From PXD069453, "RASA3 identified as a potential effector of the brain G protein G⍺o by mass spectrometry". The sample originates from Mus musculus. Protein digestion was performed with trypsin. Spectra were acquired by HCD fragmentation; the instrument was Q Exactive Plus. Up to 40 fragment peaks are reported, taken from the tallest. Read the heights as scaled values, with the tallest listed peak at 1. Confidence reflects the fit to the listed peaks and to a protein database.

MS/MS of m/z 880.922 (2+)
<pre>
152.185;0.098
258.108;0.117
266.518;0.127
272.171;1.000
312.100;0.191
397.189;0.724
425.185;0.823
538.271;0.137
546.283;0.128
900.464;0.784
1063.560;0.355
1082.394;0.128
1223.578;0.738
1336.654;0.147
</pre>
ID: C[+39.9949]PALLC[+57.0215]YPASVLEER
How sure: 40%
Neutral mass: 1759.829 Da
Explained peaks:
- 425.185: b4
- 900.464: y8
- 1223.578: y10
- 397.189: a4
- 1063.560: y9
- 312.100: b3
- 1336.654: y11
- 538.271: b5
- 546.283: y4